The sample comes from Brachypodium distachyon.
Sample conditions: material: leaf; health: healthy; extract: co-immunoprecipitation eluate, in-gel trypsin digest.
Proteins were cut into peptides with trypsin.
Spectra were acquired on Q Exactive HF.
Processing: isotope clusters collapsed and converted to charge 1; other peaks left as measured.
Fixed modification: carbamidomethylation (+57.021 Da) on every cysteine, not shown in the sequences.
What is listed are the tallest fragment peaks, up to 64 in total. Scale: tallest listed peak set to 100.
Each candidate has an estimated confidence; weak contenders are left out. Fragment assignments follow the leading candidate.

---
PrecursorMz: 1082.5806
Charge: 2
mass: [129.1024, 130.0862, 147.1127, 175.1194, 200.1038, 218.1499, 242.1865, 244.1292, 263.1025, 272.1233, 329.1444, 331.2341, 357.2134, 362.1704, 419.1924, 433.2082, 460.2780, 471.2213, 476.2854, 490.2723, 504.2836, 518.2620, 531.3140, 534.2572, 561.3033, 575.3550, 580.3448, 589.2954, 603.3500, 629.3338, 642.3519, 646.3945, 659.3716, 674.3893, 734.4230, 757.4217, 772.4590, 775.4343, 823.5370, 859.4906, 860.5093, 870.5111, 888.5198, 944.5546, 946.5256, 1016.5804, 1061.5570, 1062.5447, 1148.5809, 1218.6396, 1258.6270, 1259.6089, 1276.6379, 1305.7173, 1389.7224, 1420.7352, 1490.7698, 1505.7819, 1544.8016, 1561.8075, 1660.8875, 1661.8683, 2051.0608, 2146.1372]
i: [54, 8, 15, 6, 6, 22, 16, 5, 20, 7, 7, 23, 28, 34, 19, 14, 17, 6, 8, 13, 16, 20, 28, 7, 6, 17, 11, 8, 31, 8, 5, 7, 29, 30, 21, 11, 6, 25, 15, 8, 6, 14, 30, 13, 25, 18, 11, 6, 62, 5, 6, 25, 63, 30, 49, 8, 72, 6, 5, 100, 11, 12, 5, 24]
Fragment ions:
  147.11 y1
  218.15 y2
  331.23 y3
  460.28 y4
  531.31 y5
  659.37 y6
  772.46 y7
  859.49 y8
  946.53 y9
  1061.56 y10
  1148.58 y11
  1276.64 y12
  1389.72 y13
  1490.77 y14
  1561.81 y15
  1660.89 y16
  2051.06 y19
  242.19 b2
  357.21 b3
  504.28 b4
  603.35 b5
  674.39 b6
  775.43 b7
  888.52 b8
  1016.58 b9
  1218.64 b11
  1505.78 b14
  129.10 y1-H2O
  130.09 y1-NH3
  642.35 y6-NH3
  1258.63 y12-H2O
  1259.61 y12-NH3
  757.42 b7-H2O
  870.51 b8-H2O
  476.29 a4
  575.36 a5
  646.39 a6
  200.10 internal-QA
  244.13 internal-KD
  263.10 internal-DF
  329.14 internal-QAE
  362.17 internal-DFV
  433.21 internal-DFVA
Putative IDs:
- LKDFVATLQSDSSIQAEIAK: 99%
Formula: C95H158N24O33
Measured neutral mass: 2163.147 Da